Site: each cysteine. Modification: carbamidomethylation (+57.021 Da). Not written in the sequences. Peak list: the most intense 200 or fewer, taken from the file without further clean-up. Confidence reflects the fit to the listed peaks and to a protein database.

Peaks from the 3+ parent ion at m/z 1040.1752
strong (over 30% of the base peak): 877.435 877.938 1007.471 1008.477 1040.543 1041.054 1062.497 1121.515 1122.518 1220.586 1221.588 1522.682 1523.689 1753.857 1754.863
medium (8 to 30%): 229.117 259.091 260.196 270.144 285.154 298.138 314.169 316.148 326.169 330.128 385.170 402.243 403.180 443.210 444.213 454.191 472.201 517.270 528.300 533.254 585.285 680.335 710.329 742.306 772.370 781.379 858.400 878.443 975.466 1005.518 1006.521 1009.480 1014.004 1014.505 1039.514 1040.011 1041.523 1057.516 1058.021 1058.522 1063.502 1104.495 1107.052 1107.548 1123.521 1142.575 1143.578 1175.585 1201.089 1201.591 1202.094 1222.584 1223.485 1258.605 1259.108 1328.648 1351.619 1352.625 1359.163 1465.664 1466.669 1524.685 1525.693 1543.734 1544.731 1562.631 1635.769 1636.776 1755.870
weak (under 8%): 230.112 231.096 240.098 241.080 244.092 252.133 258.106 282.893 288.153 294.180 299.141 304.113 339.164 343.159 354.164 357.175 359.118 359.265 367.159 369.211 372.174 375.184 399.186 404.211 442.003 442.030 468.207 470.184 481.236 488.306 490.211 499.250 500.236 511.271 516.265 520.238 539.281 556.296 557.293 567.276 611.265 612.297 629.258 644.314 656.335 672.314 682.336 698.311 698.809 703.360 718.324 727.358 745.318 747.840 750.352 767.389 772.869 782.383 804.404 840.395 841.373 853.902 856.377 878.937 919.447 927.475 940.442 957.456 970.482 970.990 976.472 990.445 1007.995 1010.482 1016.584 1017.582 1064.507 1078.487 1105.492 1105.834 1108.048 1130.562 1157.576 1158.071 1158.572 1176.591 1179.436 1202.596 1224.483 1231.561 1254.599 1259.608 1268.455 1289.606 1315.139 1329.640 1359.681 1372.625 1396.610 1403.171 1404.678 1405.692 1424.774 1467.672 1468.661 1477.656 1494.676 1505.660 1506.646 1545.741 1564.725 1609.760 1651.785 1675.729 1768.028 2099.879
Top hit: DSISSLDSTVSSSVPISQADHPEQYEVIK (prob. 0.99)
Modifications: none
Elemental formula: C133H212N34O52
Calculated monoisotopic mass: 3117.4990 Da
Precursor error: +1.5 ppm
Explained intensity: 31%
From protein: ARF guanine nucleotide exchange factor 2 (ARFGEF2, A0A671WX18)
Location: 675-703
Residues the ladder does not order: D1-I3, S13-V14, P15-I16, S17-Q18, A19-D20, P22-Y25, I28-K29
Matched peaks: y15++ at 877.435; y15++ iso1 at 877.938; y15+ iso1 at 1754.863; y15+ at 1753.857; y15++ iso2 at 878.443; b4+ at 403.180; y8+ at 1005.518; b3-H2O+ at 298.138; y19++ iso1 at 1058.021; b3+ at 316.148; y19++ iso2 at 1058.522; y19++ at 1057.516; b5-H2O+ at 472.201; y15+ iso2 at 1755.870; y22++ iso2 at 1202.094; b6-H2O+ at 585.285; y23++ at 1258.605; b4-H2O+ at 385.170; y8+ iso1 at 1006.521; y9+ at 1142.575; y22++ iso1 at 1201.591; y13+ at 1543.734; y18++ at 1014.004; y20++ at 1107.052; y23++ iso1 at 1259.108; y18++ iso1 at 1014.505; y9+ iso1 at 1143.578; y20++ iso1 at 1107.548; y13++ at 772.370; y22++ at 1201.089; y2+ at 260.196; y11+ at 1328.648; y13+ iso1 at 1544.731; a3+ at 288.153; y20++ iso2 at 1108.048; b5+ at 490.211; y22++ iso3 at 1202.596; y11+ iso1 at 1329.640; y21++ at 1157.576; y21++ iso1 at 1158.071; y21++ iso2 at 1158.572; b7+ at 718.324; y4+ at 488.306; b3-H2O+ iso1 at 299.141; y24++ at 1315.139; y23++ iso2 at 1259.608; y13+ iso2 at 1545.741; y15++ iso3 at 878.937; y13++ iso1 at 772.869; int PISQAD at 612.297; int DST at 304.113; int QYEV at 520.238; y17++ at 970.482; a4+ at 375.184; y3+ at 359.265; y17++ iso1 at 970.990
Probably co-isolated: IAEELGNMVNPETYDNIR [z=2] - b3+ at 314.169; y3+ at 402.243; b4+ at 443.210; y4+ at 517.270; b5+ at 556.296; y5+ at 680.335; b7+ at 727.358; y6+ at 781.379; b8+ at 858.400; y8+ at 1007.471; y9+ at 1121.515; y10+ at 1220.586; y11+ at 1351.619; y12+ at 1465.664; y13+ at 1522.682; y14+ at 1635.769

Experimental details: Species: Sparus aurata. Sample details: material: skin mucus; treatment: hypoxia. Protease used: trypsin. For these measurements the instrument was Q Exactive.